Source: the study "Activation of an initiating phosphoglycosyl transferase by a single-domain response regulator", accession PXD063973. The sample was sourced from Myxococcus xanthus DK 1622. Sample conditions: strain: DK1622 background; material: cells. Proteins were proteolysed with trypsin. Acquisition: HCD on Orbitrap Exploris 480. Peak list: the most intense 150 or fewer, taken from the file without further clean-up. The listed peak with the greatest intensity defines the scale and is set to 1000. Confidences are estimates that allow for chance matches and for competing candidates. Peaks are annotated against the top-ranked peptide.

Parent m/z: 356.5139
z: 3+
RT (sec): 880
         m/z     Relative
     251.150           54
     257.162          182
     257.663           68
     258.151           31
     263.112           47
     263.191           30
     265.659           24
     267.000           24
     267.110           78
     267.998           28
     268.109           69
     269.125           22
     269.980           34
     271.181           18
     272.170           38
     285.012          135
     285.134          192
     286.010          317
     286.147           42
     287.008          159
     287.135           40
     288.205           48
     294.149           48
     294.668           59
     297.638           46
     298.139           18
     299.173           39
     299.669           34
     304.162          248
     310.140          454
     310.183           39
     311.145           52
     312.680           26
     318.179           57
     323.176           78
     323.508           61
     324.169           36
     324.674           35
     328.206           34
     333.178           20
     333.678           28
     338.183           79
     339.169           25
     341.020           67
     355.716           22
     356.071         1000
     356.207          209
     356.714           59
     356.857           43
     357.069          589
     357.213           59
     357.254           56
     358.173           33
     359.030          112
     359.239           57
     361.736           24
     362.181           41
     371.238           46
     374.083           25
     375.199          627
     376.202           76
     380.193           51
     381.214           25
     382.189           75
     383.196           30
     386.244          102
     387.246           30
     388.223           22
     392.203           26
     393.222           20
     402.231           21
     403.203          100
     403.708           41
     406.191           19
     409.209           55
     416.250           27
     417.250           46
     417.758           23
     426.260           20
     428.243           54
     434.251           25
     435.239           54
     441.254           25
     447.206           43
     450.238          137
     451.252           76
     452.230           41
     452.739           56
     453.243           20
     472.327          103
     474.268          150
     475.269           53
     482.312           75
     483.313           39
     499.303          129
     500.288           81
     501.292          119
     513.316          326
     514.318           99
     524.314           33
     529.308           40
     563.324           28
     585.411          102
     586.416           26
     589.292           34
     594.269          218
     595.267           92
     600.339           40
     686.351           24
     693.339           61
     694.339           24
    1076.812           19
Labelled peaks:
| m/z | ion |
|---|---|
| 304.162 | y2 |
| 375.199 | y3 |
| 474.268 | y4 |
| 589.292 | y5 |
| 686.351 | y6 |
| 392.203 | y7^2+ |
| 285.134 | b2 |
| 382.189 | b3 |
| 594.269 | b5 |
| 297.638 | b5^2+ |
| 693.339 | b6 |
| 447.206 | b8^2+ |
| 286.147 | y2-18 |
| 287.135 | y2-17 |
| 358.173 | y3-17 |
| 310.140 | int(PPD) |
| 383.196 | int(PDVA) |
| 409.209 | int(PPDV) |
| 298.139 | b5^2+ isotope |
| 311.145 | int(PPD) isotope |
| 376.202 | y3 isotope |
| 475.269 | y4 isotope |
| 595.267 | b5 isotope |
| 694.339 | b6 isotope |
Likeliest peptide: FHPPDVAER (99%)
PTMs: none; Precursor mass error: +0.3 ppm; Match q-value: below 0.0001; From protein: FHA/GAF domain protein (MXAN_6571, Q1CY30); Protein positions: 344-352; Protein's organism: Myxococcus xanthus